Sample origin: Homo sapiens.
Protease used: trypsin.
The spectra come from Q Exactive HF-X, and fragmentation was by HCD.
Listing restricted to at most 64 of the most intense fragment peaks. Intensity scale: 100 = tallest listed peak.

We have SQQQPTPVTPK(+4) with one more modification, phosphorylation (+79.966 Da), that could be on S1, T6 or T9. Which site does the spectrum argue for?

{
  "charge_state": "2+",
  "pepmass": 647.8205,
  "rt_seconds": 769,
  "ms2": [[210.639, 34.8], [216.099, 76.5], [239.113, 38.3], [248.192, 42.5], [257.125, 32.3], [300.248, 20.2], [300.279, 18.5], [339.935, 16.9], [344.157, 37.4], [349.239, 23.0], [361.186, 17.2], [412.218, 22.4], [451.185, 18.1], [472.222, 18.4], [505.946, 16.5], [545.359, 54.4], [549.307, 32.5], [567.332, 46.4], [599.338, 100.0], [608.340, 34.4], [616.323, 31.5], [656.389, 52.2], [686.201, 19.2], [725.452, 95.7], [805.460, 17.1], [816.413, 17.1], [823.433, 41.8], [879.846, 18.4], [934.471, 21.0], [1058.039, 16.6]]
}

When tested against y3 at 349.239 and y5 at 545.359, the placement at T6 holds and the placement at T9 does not. On the basis of b2 at 216.099, b3 at 344.157 and y7 at 823.433, the site that fits is T6, not S1. The residue carrying it is T6: SQQQPT(ph)PVTPK(+4).

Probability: 0.99
Fragment ions: y2 (248.192), y3 (349.239), y5 (545.359), y7 (823.433), y7++ (412.218), b2 (216.099), b3 (344.157), b4 (472.222), y7-H3PO4 (725.452), y8-NH3 (934.471), internal QQ (257.125)